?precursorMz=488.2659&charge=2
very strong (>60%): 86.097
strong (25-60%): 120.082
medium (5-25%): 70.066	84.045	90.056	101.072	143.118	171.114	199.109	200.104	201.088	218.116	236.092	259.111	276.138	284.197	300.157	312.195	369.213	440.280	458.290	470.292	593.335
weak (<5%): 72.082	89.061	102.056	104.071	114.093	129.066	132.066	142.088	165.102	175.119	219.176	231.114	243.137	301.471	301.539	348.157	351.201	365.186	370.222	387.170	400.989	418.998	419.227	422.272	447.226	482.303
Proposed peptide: [Formyl]-LGLGLEFQA (prob. 0.85)
Mods: formylation on the N-terminus | Precursor mass error: +10.2 ppm | Share of listed intensity explained: 69% | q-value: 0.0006 | Source protein: Non-selective voltage-gated ion channel VDAC1 (VDAC1, P21796) | Position in protein: 275-283
Peaks accounted for:
* 84.045 = imm(E-H2O)
* 86.097 = imm(L/I)
* 90.056 = y1
* 101.072 = imm(Q)
* 102.056 = imm(E)
* 114.093 = a1
* 120.082 = imm(F)
* 142.088 = b1
* 171.114 = a2
* 199.109 = b2
* 200.104 = y2-H2O
* 201.088 = y2-NH3
* 218.116 = y2
* 243.137 = internal LE
* 276.138 = internal FQ
* 284.197 = a3
* 300.157 = internal GLE
* 312.195 = b3
* 348.157 = y3-NH3
* 365.186 = y3
* 447.226 = internal GLEF
* 482.303 = b5
* 593.335 = b6-H2O

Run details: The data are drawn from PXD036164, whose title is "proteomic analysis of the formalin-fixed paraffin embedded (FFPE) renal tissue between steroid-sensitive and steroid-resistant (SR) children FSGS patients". Origin (species): Homo sapiens. Proteins were proteolysed with trypsin. MS instrument: Q Exactive HF | fragmentation: HCD.